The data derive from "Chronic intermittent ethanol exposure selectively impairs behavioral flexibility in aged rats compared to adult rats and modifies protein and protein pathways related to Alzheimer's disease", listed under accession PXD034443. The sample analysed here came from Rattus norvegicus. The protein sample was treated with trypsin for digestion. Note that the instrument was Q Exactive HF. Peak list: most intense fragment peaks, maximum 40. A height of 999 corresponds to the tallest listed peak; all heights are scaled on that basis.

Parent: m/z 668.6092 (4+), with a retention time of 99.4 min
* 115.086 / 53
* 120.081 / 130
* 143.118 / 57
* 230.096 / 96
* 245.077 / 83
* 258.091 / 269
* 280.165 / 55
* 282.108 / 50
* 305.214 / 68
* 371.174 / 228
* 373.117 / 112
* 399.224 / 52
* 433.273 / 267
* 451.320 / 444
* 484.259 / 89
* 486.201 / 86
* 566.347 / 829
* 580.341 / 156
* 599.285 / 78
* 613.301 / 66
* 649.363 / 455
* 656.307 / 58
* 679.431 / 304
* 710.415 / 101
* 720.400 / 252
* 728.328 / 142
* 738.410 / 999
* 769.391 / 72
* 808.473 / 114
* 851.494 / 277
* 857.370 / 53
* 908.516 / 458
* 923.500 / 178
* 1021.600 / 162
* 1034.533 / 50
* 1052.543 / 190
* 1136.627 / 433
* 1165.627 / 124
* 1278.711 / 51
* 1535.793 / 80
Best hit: [+304.2071]-QFSALGLDPC[+57.0215]LLEDELDK[+304.2071]
Conf.: near certain
Other possibilities: n/a
Modifications: a TMTpro tag on the N-terminus, carbamidomethylation on C10 and a TMTpro tag on K18; Chemical formula: C106[13C]14H193N23[15N]4O38S; Error: +0.2 ppm; Backbone bonds with an ion: 15 of 17; Protein match: Sodium-dependent neutral amino acid transporter SLC6A17 (Slc6a17, P31662); Neutral mass: 2670.408 Da; Residues the ladder does not order: S3-A4, P9-C10
Fragment matches: 451.320 = y1, 566.347 = y2, 679.431 = y3, 808.473 = y4, 923.500 = y5, 1052.543 = y6, 1165.627 = y7, 1278.711 = y8, 1535.793 = y10, 433.273 = b1, 580.341 = b2, 738.410 = b4, 851.494 = b5, 908.516 = b6, 1021.600 = b7, 1136.627 = b8, 1034.533 = y6-H2O, 649.363 = b3-H2O, 720.400 = b4-H2O, 710.415 = a4, 230.096 = int PC[+57.0215]-CO, 245.077 = int ED, 258.091 = int PC[+57.0215], 371.174 = int PC[+57.0215]L, 373.117 = int DPC[+57.0215], 399.224 = int LGLD, 484.259 = int PC[+57.0215]LL, 486.201 = int LDPC[+57.0215], 613.301 = int PC[+57.0215]LLE, 728.328 = int PC[+57.0215]LLED, 120.081 = imm. F, 305.214 = cleaved tag